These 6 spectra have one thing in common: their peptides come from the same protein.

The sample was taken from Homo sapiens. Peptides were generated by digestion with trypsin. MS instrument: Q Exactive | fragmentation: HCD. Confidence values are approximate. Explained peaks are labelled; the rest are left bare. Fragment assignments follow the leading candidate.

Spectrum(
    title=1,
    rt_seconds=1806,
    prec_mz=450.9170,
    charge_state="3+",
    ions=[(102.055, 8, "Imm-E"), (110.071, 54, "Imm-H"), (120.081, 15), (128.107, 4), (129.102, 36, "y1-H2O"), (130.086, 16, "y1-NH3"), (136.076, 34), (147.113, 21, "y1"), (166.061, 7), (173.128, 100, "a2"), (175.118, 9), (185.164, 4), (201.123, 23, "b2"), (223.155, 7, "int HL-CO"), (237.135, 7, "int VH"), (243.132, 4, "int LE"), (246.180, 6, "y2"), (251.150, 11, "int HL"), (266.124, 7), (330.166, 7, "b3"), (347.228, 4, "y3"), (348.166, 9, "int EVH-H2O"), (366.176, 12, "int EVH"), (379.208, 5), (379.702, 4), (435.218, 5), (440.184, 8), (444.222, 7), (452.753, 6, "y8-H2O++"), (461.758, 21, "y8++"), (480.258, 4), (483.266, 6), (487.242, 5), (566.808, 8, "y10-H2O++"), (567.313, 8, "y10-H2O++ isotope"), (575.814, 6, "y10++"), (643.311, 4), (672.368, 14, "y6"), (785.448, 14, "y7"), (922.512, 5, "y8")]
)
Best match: SLEVHLSTHTVK [99%]

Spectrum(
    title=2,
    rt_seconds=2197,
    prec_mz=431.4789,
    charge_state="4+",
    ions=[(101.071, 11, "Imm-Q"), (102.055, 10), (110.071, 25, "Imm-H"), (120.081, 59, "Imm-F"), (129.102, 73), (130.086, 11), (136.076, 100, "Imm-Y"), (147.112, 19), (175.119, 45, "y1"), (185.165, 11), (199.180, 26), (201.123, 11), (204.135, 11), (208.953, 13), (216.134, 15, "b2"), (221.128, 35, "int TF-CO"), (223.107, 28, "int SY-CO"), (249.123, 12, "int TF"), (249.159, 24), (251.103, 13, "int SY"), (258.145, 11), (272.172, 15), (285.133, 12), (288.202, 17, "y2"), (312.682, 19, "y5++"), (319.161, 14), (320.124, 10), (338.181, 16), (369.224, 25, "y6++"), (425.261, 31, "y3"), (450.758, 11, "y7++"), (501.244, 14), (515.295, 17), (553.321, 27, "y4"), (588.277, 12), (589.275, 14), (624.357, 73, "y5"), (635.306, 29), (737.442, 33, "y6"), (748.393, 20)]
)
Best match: SKTFANSSYLAQHIR [99%]

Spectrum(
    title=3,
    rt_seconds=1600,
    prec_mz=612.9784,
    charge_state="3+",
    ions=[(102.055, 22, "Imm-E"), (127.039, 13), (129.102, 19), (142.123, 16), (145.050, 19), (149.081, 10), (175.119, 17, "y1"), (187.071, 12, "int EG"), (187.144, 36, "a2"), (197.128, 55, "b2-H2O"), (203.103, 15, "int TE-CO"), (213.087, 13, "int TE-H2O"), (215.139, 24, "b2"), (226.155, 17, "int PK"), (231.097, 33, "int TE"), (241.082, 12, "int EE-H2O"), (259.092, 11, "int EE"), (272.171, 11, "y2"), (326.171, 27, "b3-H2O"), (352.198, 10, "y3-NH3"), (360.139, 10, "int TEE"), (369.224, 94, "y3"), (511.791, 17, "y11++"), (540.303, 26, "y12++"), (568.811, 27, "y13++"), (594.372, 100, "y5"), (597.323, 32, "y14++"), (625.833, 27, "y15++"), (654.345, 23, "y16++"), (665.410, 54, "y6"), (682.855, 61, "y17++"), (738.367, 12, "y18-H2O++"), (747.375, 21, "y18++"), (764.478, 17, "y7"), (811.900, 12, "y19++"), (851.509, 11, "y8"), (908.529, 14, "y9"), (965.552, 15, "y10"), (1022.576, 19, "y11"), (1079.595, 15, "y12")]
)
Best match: LTEEGGGGGGGGGSVAPKPPR [99%]

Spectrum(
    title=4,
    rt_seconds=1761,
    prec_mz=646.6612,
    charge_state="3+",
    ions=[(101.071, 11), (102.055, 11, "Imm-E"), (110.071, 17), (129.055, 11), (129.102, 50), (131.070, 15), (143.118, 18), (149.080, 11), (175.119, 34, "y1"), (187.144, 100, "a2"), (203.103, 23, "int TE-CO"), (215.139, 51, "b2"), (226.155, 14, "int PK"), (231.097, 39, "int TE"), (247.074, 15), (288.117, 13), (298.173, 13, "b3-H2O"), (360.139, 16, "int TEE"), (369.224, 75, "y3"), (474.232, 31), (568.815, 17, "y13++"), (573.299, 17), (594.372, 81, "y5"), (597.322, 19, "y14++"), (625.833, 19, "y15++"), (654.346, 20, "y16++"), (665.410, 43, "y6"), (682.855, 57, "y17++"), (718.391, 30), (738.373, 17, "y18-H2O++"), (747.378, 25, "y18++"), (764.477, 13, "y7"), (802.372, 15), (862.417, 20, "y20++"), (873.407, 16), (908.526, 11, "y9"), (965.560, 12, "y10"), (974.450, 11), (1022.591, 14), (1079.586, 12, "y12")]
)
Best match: TLTEEGGGGGGGGGSVAPKPPR [99%]

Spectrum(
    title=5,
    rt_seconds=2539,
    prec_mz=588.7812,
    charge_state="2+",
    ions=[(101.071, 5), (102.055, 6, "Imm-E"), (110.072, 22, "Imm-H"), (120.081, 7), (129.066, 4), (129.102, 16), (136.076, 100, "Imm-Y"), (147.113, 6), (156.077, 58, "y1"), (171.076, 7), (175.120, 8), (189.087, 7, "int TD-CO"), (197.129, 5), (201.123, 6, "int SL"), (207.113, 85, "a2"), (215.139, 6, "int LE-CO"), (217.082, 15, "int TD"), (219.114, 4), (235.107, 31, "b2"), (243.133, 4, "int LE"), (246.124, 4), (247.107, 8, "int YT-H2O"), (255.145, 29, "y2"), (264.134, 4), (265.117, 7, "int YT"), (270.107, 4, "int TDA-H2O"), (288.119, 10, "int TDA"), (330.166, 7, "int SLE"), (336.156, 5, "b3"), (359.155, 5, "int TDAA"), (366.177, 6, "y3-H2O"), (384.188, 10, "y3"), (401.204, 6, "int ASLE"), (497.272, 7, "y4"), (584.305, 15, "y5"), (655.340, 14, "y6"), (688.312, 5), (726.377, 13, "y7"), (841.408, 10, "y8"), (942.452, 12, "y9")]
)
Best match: AYTDAASLEVH [99%]

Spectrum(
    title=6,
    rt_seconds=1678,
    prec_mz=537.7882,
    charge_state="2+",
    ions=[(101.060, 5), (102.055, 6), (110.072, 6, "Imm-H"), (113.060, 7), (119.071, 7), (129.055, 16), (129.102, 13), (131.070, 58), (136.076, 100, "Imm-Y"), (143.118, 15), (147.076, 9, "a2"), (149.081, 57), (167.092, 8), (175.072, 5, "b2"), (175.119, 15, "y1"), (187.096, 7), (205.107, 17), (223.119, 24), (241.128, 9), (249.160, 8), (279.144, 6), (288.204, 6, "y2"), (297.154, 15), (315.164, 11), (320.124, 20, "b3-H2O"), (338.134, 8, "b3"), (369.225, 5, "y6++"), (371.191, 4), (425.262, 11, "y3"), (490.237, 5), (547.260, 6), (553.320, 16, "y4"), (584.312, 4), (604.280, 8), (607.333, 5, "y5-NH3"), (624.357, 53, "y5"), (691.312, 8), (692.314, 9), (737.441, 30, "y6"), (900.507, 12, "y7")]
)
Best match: SSYLAQHIR [99%]

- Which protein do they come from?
  Zinc finger protein 384 (ZNF384, Q8TF68).

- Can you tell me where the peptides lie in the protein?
  TLTEEGGGGGGGGGSVAPKPPR (171-192), LTEEGGGGGGGGGSVAPKPPR (172-192), SKTFANSSYLAQHIR (262-276), SSYLAQHIR (268-276), AYTDAASLEVH (411-421), SLEVHLSTHTVK (417-428).

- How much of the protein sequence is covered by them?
  The protein has 577 residues and they cover 55 of them (10%).